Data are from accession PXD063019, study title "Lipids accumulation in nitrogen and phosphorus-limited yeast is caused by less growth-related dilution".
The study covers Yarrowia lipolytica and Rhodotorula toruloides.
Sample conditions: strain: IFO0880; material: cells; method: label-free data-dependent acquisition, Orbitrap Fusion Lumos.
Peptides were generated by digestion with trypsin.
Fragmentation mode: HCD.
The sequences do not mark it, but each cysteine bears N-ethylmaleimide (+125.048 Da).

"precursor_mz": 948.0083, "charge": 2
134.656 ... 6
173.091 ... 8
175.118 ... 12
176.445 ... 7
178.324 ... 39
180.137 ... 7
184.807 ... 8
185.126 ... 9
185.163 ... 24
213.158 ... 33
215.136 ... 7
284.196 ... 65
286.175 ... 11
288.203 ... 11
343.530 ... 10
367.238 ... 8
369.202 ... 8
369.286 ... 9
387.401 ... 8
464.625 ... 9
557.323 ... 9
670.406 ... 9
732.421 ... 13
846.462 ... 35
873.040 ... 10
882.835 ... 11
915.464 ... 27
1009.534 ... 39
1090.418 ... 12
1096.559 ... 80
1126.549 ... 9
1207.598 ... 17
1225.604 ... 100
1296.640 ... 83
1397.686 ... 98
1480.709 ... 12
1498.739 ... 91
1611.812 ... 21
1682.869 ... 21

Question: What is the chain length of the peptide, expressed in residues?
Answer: 17 amino acid residues.

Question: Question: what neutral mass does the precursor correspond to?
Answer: First m/z − 1.00728, then × 2: 1894.002 Da.

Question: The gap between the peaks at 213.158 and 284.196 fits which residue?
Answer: The two peaks differ by 71.038; this matches alanine (A), residue mass 71.037.

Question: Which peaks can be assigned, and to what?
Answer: [(175.118, "y1"), (288.203, "y2"), (732.421, "y6"), (846.462, "y7"), (1009.534, "y8"), (1096.559, "y9"), (1225.604, "y10"), (1296.640, "y11"), (1397.686, "y12"), (1498.739, "y13"), (1611.812, "y14"), (1682.869, "y15"), (213.158, "b2"), (284.196, "b3"), (670.406, "b7"), (1207.598, "y10-H2O"), (1480.709, "y13-H2O"), (185.163, "a2"), (173.091, "TA internal"), (185.126, "IA internal"), (215.136, "LT internal"), (286.175, "ALT internal")]

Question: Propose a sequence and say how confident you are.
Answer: VIALTTAESYNTTELLR
Confidence in the match: very high

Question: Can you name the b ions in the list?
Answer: b2, b3 and b7.

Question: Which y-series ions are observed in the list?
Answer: y1, y2, y6, y7, y8, y9, y10, y11, y12, y13, y14 and y15.

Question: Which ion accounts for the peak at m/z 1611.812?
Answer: Assignment for m/z 1611.812: y14, i.e. the last 14 residues (LTTAESYNTTELLR), charge 1+.

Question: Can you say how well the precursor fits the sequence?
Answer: m/z calculated: 948.0097. Resulting error: -1.4 ppm.